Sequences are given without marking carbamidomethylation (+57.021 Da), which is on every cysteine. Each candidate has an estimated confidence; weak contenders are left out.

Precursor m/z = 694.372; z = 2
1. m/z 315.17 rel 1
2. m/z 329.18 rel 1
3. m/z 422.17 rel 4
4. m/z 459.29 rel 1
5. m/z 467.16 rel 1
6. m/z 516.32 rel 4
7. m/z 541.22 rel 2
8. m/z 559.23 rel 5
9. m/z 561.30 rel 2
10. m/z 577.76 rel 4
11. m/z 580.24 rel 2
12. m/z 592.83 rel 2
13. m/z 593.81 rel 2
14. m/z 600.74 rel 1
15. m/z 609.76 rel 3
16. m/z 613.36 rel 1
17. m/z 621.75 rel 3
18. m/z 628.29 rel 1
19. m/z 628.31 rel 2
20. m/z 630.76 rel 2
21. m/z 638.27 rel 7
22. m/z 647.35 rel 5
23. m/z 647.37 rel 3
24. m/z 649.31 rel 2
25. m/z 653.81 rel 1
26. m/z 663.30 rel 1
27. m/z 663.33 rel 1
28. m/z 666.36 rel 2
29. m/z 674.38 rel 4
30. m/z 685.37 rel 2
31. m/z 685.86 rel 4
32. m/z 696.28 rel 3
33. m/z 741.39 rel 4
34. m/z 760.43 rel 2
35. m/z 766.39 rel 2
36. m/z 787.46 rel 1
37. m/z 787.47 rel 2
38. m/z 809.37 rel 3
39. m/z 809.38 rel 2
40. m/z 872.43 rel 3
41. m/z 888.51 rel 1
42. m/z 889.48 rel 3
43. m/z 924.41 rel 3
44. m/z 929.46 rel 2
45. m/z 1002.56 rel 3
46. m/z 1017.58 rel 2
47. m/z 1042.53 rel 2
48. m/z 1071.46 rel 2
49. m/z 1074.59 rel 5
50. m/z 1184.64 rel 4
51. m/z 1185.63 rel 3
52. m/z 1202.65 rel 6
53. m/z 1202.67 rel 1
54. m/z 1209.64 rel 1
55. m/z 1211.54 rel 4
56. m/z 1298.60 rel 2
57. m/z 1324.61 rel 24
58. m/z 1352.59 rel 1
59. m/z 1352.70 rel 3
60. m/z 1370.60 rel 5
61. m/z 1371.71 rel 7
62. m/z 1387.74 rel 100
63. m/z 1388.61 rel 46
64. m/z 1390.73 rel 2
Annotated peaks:
329.18: y3-NH3
459.29: y4
516.32: y5
592.83: y11-H2O^2
628.31: b6
647.35: y6
685.37: parent-H2O^2
685.86: parent-NH3^2
741.39: b7
760.43: y7
872.43: b8
889.48: y8
929.46: b9
1017.58: y9
1042.53: b10
1074.59: y10
1184.64: y11-H2O
1185.63: y11-NH3
1202.65: y11
1387.74: parent
Assignment: GQQGKEIMGLQAK 99%
Modifications: none | Chemical formula: C58H102N18O19S | Explained intensity: 47% | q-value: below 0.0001 | Precursor neutral mass: 1386.729 Da

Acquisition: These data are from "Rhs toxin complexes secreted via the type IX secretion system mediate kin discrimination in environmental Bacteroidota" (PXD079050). Derived from Chryseobacterium nematophagum. Conditions of this sample: material: culture supernatant (secreted proteins); genotype: wild type; time: overnight culture; extract: TCA precipitation. Cleaved with trypsin. Measured on timsTOF HT.